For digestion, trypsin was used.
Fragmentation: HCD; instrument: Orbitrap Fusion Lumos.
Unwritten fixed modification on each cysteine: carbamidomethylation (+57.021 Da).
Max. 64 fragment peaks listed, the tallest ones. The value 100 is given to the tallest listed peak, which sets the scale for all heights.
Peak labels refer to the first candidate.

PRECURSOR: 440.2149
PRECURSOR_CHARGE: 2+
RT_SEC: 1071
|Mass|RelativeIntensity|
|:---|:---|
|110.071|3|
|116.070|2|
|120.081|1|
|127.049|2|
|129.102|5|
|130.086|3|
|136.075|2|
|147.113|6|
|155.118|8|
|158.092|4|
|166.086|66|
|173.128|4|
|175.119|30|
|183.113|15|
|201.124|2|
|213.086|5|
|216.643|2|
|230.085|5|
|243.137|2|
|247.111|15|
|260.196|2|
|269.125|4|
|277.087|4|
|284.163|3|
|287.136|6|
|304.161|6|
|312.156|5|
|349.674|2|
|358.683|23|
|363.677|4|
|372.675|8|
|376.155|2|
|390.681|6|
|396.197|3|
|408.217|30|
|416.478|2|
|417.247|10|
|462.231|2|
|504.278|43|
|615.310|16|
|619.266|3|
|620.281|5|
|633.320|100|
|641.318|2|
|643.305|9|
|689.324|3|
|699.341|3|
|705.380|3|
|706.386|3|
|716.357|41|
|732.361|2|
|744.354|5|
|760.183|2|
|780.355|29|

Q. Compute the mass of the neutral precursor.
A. Using (m/z − 1.00728) × 2, the mass is 878.415 Da.

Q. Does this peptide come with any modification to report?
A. Yes - oxidation on M2.

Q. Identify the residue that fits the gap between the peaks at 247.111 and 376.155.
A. The gap is 129.044, which matches glutamate (E), residue mass 129.043.

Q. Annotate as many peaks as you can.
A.
ion	m/z
y1-NH3	158.092
int(SI-CO)	173.128
y1	175.119
b2-CH4SO	183.113
int(SI)	201.124
b2	247.111
int(M[Oxidation]E)	277.087
y2-NH3	287.136
y2	304.161
b3-CH4SO	312.156
y6-CH4SO(2+)	358.683
b3	376.155
y6(2+)	390.681
p-CH4SO(2+)	408.217
y3	417.247
y4	504.278
y5-H2O	615.310
y5	633.320
b6-CH4SO	641.318
y6-CH4SO	716.357
y6	780.355

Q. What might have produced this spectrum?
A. VM[Oxidation]ESIER, 0.99

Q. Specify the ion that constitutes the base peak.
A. The signal at m/z 633.320 is annotated y5: the last 5 residues (ESIER), charge 1+.

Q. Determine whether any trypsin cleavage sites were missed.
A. No missed cleavages.